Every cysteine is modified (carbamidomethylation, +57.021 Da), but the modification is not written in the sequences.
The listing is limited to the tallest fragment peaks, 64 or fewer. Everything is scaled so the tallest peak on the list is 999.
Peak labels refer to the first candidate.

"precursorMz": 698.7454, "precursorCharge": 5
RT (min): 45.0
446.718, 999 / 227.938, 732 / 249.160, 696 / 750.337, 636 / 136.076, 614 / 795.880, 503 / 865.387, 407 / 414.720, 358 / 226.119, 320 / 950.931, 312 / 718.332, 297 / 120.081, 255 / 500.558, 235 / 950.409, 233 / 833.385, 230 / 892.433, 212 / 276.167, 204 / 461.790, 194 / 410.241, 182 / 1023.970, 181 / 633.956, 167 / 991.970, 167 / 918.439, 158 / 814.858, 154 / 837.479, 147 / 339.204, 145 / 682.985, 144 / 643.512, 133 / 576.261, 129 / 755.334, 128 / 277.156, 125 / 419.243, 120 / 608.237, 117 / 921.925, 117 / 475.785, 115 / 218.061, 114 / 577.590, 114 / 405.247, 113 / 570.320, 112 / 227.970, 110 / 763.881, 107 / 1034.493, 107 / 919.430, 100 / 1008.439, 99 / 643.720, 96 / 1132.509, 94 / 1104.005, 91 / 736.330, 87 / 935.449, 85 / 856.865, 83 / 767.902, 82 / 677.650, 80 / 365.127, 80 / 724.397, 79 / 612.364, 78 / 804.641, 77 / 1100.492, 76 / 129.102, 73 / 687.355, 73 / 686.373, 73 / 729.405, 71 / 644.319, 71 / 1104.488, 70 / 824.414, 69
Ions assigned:
276.167 → y(2)
892.433 → y(7)
446.718 → y(7)^2
576.261 → y(10)^2
750.337 → y(13)^2
500.558 → y(13)^3
814.858 → y(14)^2
865.387 → y(15)^2
921.925 → y(16)^2
633.956 → y(17)^3
1023.970 → y(18)^2
682.985 → y(18)^3
1104.005 → y(19)^2
736.330 → y(19)^3
1132.509 → y(20)^2
755.334 → y(20)^3
935.449 → y(25)^3
643.512 → y(29)^5
277.156 → b(2)
414.720 → y(7)-CH4SO^2
833.385 → y(15)-CH4SO^2
856.865 → y(15)-NH3^2
991.970 → y(18)-CH4SO^2
1100.492 → y(20)-CH4SO^2
249.160 → a(2)
218.061 → internal GC
226.119 → internal PQ
339.204 → internal LPQ
365.127 → internal GCF
410.241 → internal PQLA
120.081 → imm(F)
136.076 → imm(Y)
Leading candidate: YLPQLAKGELLGCFGLTEPNHGSDPSRM(+15.99)ETR
Reliability: 90%
PTMs: oxidation on M28 | Molecular formula: C150H237N43O49S2 | Theoretical neutral mass: 3488.6817 Da | Share of listed intensity explained: 62% | Bond coverage: 13 of 30 | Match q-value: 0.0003 | Stretches of unproven order: Y1-L2, P3-A6, K7-L11, P19-H21, G22-D24, P25-E29, T30-R31

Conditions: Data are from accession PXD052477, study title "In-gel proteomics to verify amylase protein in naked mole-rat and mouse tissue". Organisms in this study: Mus musculus and Heterocephalus glaber. Recorded for this sample: extract: in-gel tryptic digest. Enzyme: trypsin. Which instrument and fragmentation? Orbitrap Exploris 480 and HCD.